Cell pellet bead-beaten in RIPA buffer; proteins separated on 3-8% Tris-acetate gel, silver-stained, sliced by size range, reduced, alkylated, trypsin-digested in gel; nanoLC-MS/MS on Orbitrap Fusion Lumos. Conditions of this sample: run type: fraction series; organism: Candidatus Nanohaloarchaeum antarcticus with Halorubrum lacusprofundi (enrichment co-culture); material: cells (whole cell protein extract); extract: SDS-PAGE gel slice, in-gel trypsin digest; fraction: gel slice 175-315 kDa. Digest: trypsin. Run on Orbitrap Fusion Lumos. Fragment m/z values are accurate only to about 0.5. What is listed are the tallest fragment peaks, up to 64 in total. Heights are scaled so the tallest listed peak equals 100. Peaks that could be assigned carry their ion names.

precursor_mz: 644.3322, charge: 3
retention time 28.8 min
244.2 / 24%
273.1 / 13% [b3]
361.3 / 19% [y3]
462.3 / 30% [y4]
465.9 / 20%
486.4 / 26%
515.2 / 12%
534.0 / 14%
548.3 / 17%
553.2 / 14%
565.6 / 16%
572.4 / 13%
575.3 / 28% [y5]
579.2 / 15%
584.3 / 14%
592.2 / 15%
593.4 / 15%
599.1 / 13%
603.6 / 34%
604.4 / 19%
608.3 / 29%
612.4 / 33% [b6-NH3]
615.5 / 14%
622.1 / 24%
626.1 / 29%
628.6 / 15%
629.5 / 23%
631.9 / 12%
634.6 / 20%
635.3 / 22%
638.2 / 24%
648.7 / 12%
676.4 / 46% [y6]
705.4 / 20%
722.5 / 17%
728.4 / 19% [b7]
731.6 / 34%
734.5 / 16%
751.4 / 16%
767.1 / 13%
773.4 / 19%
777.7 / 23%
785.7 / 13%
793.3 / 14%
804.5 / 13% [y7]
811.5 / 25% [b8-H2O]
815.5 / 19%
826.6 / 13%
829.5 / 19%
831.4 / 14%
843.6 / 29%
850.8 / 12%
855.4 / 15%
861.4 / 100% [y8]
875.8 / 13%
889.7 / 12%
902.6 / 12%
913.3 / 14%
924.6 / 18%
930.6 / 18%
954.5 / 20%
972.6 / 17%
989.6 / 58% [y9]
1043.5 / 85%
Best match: SGQVQEVTIQGQTITGER (0.99)
Modifications: none | Molecular formula: C79H135N25O31 | Error: -0.4 ppm | Bond coverage: 9 of 17 | Observed mass: 1929.975 Da | Residues whose order the peaks leave open: S1-Q3, V4-V7, T8-I9, G16-R18